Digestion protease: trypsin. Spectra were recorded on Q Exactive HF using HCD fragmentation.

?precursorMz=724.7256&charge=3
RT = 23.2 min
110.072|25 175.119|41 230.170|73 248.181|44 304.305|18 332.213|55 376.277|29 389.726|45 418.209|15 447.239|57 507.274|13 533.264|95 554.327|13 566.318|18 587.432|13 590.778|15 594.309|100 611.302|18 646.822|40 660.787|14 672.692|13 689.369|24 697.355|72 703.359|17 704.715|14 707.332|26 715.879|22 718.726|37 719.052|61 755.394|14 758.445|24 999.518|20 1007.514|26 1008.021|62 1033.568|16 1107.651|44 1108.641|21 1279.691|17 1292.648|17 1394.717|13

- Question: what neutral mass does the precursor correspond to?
  It comes to 2171.155 Da, via (m/z − 1.00728) × 3.

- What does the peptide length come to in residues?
  The peptide is 12 residues long.

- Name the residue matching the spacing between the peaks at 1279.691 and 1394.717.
  A residue mass of 115.027, that of aspartate (D), matches the observed gap of 115.026.

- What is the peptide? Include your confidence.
  [TMT6plex]-K[TMT6plex]IYEDGDDDMK[TMT6plex]R (near certain, 99%)

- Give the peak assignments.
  {"y1": 175.12, "tag ion": 230.17, "y3++": 332.21, "y4++": 389.73, "y5++": 447.24, "y7++": 533.26, "b5++": 554.33, "b1": 587.43, "y8++": 590.78, "precursor-H2O+++": 718.73, "precursor-NH3+++": 719.05, "b11++": 999.52, "b5": 1107.65, "b7": 1279.69, "b8": 1394.72}

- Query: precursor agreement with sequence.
  Referenced to the computed m/z of 724.7240, the error is +2.2 ppm.